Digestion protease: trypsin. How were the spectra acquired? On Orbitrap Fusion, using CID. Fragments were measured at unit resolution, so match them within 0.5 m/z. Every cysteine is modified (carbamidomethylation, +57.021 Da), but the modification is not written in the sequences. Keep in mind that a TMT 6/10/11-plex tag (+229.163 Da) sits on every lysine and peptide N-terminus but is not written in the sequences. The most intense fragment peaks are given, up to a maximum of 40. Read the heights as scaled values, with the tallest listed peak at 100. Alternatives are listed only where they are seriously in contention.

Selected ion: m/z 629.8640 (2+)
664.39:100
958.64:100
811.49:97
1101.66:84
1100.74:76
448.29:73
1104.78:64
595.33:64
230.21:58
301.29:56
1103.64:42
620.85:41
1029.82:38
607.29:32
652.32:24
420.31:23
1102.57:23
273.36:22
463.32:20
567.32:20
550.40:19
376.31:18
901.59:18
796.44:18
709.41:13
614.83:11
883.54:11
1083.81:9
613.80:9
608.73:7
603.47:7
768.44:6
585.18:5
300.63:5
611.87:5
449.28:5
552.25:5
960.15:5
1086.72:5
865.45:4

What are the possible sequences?
#1 AFFGGSSK	near certain, 99%

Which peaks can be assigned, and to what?
  273.36 a1
  301.29 b1
  376.31 y1
  420.31 a2
  448.29 b2
  449.28 b2 M+1
  463.32 y2
  550.40 y3
  567.32 a3
  595.33 b3
  607.29 y4
  620.85 precursor-H2O 2+
  652.32 b4
  664.39 y5
  709.41 b5
  768.44 a6
  796.44 b6
  811.49 y6
  865.45 b7-H2O
  883.54 b7
  958.64 y7

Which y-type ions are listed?
y1, y2, y3, y4, y5, y6 and y7.